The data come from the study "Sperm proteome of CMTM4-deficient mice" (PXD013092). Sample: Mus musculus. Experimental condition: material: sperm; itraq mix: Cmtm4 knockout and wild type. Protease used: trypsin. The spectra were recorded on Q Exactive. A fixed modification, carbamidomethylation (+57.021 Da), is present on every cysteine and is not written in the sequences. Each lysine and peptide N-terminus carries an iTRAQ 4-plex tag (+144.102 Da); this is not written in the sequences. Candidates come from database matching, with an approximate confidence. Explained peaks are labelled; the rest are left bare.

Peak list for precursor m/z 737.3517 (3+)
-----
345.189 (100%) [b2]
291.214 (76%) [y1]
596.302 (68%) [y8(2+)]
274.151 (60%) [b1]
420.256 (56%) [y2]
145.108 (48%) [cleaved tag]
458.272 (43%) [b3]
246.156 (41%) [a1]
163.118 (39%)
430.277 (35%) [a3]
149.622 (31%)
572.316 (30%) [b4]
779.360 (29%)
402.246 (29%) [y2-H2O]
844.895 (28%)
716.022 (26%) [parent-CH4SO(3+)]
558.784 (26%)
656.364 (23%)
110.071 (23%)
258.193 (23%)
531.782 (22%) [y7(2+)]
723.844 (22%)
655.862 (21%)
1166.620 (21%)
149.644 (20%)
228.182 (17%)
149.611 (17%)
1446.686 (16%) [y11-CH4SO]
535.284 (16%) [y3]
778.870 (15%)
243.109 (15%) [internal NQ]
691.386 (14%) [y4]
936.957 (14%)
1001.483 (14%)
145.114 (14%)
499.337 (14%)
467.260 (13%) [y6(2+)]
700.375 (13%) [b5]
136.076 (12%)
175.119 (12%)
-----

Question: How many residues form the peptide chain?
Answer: Length: 16 residues.

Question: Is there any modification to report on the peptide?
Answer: Yes, record oxidation on M7.

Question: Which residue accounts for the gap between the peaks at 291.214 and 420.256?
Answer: The spacing of 129.042 matches glutamate (E), whose residue mass is 129.043.

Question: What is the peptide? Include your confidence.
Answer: EAINQGM(ox)DEELERDEK
Confidence: 0.99
Runners-up: none in contention

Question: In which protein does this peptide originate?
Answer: Pyruvate dehydrogenase E1 component subunit beta, mitochondrial (Pdhb, Q9D051), residues 37 to 52.

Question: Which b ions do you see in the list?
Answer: b1, b2, b3, b4 and b5.

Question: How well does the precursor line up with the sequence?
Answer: We calculate m/z 737.3544, so the error is -3.6 ppm.